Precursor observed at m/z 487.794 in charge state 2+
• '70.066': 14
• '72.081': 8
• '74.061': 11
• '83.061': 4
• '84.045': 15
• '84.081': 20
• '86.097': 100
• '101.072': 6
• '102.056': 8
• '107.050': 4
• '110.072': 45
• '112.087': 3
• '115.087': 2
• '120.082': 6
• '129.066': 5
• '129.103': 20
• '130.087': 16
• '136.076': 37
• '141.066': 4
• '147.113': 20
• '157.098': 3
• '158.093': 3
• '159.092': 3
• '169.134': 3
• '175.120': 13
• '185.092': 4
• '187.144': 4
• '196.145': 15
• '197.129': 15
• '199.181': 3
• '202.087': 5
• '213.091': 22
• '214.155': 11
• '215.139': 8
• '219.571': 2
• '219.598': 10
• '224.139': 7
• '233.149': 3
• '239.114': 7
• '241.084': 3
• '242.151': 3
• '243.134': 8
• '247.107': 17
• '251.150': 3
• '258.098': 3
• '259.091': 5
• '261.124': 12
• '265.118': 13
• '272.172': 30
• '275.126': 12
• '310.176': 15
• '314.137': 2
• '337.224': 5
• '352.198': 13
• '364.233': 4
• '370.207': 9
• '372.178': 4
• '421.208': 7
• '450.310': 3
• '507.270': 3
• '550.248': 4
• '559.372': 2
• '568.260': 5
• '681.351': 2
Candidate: QLLLHHTL (prob. 50%)
Measured neutral mass: 973.573 Da
Matched peaks:
mz,ion
74.061,imm(T)
84.045,imm(Q-NH3)
86.097,imm(L/I)
101.072,a1
110.072,imm(H)
214.155,a2
215.139,y2-H2O
224.139,b2-H2O
233.149,y2
242.151,b2
337.224,b3-H2O
352.198,y3-H2O
364.233,int(LLH)
370.207,y3
450.310,b4-H2O
507.270,y4

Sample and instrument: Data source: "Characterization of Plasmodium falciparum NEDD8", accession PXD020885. Sample from Saccharomyces cerevisiae. Experimental condition: strain: BY4741; material: anti-HA immunoprecipitate of cell lysate; genotype: rub1 deletion expressing HA-tagged P. falciparum NEDD8; treatment: anti-HA immunoprecipitation; medium: YPD; extract: in-gel tryptic digest. Enzyme used for proteolysis: trypsin. Instrument: Q Exactive HF; fragmentation: HCD.